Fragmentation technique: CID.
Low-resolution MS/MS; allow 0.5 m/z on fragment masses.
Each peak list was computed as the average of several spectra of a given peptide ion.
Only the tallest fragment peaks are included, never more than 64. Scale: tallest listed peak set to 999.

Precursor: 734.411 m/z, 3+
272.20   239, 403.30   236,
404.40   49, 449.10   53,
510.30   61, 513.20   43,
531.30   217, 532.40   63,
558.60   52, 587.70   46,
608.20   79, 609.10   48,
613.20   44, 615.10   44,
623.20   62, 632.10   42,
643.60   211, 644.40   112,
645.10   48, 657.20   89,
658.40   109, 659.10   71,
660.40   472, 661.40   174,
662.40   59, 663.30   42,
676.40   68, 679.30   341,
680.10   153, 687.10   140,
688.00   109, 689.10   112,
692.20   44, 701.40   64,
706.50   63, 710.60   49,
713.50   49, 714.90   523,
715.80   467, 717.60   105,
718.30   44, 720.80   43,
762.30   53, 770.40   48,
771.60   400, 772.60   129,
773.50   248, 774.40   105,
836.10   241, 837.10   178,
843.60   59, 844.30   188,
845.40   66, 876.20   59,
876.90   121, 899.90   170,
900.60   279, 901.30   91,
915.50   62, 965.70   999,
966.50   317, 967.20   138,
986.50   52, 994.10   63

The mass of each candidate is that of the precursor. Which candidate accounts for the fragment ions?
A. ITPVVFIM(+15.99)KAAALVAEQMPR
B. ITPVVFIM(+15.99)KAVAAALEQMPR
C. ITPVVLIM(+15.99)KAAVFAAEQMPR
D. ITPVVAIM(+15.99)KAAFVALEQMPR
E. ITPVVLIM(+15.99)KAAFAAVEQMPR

Option B: ITPVVFIM(+15.99)KAVAAALEQMPR. Match counts for b and y ions: 14 for A, 22 for B, 11 for C, 14 for D and 12 for E.

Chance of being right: 0.99
Ions assigned:
965.70 b18++
714.90 b14++
660.40 y5
771.60 b15++
679.30 b13++
836.10 b16++
272.20 y2
403.30 y3
531.30 y4
661.40 y5 13C
899.90 b17++
532.40 y4 13C
994.10 y18++
915.50 y8
510.30 b5
986.50 y9
404.40 y3 13C